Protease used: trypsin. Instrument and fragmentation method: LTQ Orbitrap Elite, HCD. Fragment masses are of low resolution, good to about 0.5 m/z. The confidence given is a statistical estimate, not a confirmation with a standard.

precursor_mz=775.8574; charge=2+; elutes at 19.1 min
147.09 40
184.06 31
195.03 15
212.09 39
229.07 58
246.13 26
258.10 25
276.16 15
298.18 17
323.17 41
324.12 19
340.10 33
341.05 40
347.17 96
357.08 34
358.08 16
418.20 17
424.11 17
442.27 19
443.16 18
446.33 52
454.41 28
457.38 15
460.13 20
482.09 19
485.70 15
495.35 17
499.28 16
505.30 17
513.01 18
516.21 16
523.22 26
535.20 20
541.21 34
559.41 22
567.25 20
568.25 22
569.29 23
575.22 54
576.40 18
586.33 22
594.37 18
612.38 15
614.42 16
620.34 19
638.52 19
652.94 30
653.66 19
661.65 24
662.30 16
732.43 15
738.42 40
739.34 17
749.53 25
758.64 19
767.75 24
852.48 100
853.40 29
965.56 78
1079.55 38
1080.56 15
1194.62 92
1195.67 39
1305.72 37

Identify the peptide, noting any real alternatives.
NNQDNINYEVAEK - 0.99

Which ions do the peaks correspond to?
852.48	y7
347.17	y3
1194.62	y10
965.56	y8
229.07	b2
575.22	y5
446.33	y4
147.09	y1
738.42	y6
1195.67	y10 iso1
212.09	b2-NH3
1079.55	y9
357.08	b3
340.10	b3-NH3
853.40	y7 iso1
258.10	y2-H2O
569.29	b5-NH3
568.25	b5-H2O
586.33	b5
576.40	y5 iso1
739.34	y6 iso1
1080.56	y9 iso1
276.16	y2

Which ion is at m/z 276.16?
m/z 276.16, ion y2, the last 2 residues (EK), charge 1+.

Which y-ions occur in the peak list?
y1, y2, y3, y4, y5, y6, y7, y8, y9 and y10.

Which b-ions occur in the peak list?
b2, b3 and b5.